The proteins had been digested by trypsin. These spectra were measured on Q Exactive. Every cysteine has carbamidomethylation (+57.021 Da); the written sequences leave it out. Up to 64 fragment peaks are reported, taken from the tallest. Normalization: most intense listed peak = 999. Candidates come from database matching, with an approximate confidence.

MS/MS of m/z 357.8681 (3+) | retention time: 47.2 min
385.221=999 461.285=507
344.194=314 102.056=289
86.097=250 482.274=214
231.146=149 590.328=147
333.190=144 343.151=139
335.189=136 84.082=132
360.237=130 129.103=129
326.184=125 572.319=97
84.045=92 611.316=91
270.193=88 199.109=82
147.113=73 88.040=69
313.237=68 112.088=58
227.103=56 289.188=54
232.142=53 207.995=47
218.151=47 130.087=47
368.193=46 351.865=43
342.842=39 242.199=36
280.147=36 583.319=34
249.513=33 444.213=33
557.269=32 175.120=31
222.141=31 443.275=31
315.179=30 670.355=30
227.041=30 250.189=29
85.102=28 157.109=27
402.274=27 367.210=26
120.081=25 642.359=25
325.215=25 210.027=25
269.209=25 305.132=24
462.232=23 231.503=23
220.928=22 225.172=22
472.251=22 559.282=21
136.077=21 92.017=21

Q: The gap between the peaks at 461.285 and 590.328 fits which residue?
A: Gap: 129.043 | Match: glutamate (E) | Residue mass: 129.043

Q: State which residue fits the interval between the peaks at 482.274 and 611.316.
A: The spacing comes out at 129.042. That corresponds to glutamate (E), residue mass 129.043.

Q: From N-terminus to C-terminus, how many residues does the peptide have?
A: 9 amino acid residues.

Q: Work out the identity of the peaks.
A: 147.113 is y1 | 360.237 is y3 | 461.285 is y4 | 231.146 is y4(2+) | 590.328 is y5 | 344.194 is y6(2+) | 270.193 is b2 | 385.221 is b3 | 482.274 is b4 | 611.316 is b5 | 129.103 is y1-18 | 130.087 is y1-17 | 443.275 is y4-18 | 222.141 is y4-18(2+) | 572.319 is y5-18 | 670.355 is y6-17 | 335.189 is y6-18(2+) | 367.210 is b3-18 | 368.193 is b3-17 | 242.199 is a2 | 583.319 is a5 | 351.865 is p-18(3+) | 199.109 is int. PE-28 | 227.103 is int. PE | 315.179 is int. TGR | 84.045 is immonium E-18 | 84.082 is immonium K-17 | 86.097 is immonium L/I | 88.040 is immonium D | 102.056 is immonium E | 112.088 is immonium R-17

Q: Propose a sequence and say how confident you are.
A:
  RIDPETGRK 0.99

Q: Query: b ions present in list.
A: b2, b3, b4 and b5.